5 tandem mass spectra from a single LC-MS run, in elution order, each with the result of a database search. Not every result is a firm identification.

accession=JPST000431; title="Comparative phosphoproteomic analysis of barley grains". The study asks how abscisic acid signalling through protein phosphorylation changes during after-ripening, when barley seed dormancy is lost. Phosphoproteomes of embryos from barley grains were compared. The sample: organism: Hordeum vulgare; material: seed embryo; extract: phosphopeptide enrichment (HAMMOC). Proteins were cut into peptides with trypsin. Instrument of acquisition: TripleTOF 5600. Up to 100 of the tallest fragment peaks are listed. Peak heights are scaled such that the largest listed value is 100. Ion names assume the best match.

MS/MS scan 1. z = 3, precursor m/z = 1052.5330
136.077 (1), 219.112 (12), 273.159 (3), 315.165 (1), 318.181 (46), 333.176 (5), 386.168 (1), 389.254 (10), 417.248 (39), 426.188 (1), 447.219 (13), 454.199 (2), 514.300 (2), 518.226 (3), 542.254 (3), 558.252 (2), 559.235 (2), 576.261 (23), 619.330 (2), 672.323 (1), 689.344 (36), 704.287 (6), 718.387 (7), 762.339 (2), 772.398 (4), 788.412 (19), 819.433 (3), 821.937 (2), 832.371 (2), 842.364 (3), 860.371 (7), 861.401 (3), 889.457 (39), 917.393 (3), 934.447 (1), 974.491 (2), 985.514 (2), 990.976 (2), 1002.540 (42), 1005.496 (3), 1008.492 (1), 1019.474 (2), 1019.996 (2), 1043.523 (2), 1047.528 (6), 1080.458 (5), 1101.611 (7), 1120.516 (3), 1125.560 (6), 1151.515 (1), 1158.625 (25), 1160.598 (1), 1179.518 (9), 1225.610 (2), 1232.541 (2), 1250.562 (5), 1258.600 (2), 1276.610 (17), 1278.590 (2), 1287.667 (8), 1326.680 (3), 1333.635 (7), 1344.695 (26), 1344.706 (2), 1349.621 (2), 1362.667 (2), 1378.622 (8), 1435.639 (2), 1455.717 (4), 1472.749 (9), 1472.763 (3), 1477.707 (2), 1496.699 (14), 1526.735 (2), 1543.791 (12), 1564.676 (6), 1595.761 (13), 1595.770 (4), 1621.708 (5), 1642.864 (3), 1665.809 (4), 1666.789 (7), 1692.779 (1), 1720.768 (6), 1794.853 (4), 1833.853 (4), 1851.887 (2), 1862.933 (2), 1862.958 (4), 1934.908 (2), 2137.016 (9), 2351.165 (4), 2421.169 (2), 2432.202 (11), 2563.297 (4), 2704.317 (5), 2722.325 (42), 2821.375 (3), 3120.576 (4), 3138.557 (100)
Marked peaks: none made
Best hit: unassigned

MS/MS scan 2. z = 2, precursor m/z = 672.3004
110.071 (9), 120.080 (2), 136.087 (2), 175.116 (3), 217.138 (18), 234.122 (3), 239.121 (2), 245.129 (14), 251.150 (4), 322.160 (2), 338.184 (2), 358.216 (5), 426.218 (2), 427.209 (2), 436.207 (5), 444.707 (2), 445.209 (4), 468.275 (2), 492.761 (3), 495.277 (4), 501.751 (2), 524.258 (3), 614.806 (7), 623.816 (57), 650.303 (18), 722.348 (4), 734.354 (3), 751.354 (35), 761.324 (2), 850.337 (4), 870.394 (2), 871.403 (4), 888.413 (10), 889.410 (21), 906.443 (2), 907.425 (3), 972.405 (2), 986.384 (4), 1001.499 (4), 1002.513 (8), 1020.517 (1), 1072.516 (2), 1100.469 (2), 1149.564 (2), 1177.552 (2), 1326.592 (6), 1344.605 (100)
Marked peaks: 175.116 [y1 +R], 338.184 [y2 +Y], 524.258 [y3 +W], 986.384 [y7], 245.129 [b2 +PF], 358.216 [b3 +L], 495.277 [b4 +H], 650.303 [y5-98], 751.354 [y6-98], 888.413 [y7-98], 444.707 [y7-98(2+)], 1001.499 [y8-98], 722.348 [b7-98], 217.138 [a2], 110.071 [immonium H], 120.080 [immonium F]
Best hit: PFLHTGS[Phospho]WYR - strong, 90%

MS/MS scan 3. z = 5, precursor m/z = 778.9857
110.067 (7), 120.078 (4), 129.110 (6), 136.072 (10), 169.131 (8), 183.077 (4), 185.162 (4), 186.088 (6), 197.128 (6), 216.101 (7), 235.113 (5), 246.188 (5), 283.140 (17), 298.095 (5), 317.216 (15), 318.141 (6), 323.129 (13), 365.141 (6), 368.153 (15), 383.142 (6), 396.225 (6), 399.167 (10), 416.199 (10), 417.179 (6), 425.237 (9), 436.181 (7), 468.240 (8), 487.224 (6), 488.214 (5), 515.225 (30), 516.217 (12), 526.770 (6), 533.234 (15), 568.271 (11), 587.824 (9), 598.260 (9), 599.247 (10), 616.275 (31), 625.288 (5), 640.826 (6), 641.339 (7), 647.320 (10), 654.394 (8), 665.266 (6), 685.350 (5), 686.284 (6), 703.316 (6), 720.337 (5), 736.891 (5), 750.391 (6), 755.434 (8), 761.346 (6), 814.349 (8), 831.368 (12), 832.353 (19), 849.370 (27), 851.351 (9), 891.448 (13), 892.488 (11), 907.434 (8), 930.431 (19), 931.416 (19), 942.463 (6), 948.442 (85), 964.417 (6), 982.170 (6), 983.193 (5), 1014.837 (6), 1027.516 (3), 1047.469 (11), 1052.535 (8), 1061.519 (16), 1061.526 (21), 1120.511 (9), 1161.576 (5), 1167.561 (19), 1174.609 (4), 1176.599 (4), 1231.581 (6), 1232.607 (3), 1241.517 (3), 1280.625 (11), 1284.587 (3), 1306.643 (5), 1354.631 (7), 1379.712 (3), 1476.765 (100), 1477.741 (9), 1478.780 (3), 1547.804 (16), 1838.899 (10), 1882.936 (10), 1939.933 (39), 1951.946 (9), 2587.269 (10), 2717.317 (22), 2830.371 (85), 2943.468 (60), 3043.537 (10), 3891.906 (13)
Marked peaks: 317.216 [y3 +AVK], 654.394 [y6 +SHI], 755.434 [y7 +T], 892.488 [y8 +H], 1052.535 [y9 +C[Carbamidomethyl]], 526.770 [y9(2+)], 1167.561 [y10 +D], 1280.625 [y11 +L], 640.826 [y11(2+)], 1379.712 [y12 +V], 1476.765 [y13 +P], 1547.804 [y14 +A], 533.234 [b5], 849.370 [b8 +TSQ], 948.442 [b9 +V], 1061.526 [b10 +I], 1174.609 [b11 +I], 1838.899 [b17], 1951.946 [b18 +I], 183.077 [b2-18], 368.153 [b4-18], 515.225 [b5-18], 516.217 [b5-17], 616.275 [b6-18], 703.316 [b7-18], 831.368 [b8-18], 832.353 [b8-17], 930.431 [b9-18], 931.416 [b9-17], 186.088 [internal AN], 197.128 [internal PV], 283.140 [internal PGQ], 298.095 [internal C[Carbamidomethyl]H], 396.225 [internal PGQI], 425.237 [internal PVLD], 488.214 [internal VLDC[Carbamidomethyl]], 120.078 [immonium F]
Best hit: EAANFTSQVIIMNHPGQIGNGYAPVLDC[Carbamidomethyl]HTSHIAVK via the M+1 peak - strong, 90%

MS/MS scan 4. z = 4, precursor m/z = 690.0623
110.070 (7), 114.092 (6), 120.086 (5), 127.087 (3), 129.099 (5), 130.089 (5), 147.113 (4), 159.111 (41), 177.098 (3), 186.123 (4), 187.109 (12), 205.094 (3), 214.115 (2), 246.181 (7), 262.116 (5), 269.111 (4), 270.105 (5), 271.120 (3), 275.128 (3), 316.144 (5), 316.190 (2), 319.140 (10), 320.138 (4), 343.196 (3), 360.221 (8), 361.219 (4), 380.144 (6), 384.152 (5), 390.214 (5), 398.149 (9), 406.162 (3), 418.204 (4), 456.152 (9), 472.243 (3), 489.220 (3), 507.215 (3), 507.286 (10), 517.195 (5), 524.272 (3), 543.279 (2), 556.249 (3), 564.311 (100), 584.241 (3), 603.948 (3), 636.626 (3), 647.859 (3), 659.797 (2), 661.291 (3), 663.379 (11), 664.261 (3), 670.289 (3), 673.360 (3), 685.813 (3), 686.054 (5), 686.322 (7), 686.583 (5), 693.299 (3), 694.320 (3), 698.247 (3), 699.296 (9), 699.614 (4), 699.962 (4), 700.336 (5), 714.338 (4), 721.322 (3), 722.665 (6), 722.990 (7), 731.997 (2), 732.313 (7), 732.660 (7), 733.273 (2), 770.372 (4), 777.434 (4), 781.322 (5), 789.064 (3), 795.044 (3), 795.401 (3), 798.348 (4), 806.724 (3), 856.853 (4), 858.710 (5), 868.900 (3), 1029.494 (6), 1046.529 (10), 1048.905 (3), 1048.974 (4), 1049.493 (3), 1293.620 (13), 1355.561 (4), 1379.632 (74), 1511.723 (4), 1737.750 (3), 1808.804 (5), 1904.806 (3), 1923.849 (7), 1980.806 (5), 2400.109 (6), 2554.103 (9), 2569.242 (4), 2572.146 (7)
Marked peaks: none made
Best hit: unidentified

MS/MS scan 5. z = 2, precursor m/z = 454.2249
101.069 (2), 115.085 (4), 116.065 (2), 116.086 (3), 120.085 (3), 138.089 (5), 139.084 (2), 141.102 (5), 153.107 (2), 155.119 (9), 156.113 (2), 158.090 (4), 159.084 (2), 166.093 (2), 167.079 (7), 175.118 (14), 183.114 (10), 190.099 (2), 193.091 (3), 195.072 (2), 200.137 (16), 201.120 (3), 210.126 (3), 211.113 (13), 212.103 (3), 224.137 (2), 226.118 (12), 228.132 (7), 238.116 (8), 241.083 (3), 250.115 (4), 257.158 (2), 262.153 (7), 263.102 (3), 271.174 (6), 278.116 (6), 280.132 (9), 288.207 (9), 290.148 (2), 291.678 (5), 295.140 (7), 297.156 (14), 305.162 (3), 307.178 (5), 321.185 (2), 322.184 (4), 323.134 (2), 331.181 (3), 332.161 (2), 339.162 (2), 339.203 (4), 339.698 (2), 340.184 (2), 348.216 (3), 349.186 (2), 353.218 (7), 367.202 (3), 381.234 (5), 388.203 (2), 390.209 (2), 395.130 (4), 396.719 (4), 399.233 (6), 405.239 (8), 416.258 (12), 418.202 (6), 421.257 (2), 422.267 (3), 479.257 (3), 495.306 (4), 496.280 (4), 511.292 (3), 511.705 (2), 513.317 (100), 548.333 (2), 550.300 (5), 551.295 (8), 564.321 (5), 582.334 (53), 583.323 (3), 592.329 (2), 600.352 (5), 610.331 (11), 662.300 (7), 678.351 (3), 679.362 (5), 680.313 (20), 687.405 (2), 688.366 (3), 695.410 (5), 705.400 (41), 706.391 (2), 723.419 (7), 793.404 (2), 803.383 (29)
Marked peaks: 175.118 [y1 +R], 288.207 [y2 +I], 416.258 [y3 +Q], 513.317 [y4 +P], 257.158 [y4(2+)], 680.313 [y5 +S[Phospho]], 793.404 [y6 +L], 228.132 [b2 +NL], 395.130 [b3 +S[Phospho]], 158.090 [y1-17], 271.174 [y2-17], 399.233 [y3-17], 496.280 [y4-17], 582.334 [y5-98], 662.300 [y5-18], 695.410 [y6-98], 348.216 [y6-98(2+)], 388.203 [y6-18(2+)], 210.126 [b2-18], 297.156 [b3-98], 200.137 [a2], 405.239 [parent-98(2+)], 226.118 [internal PQ], 339.203 [internal PQI], 101.069 [immonium Q]
Best hit: NLS[Phospho]PQIR - moderate, 80%; INS[Phospho]PQLR - very weak, 15%
Different peptides fit this precursor.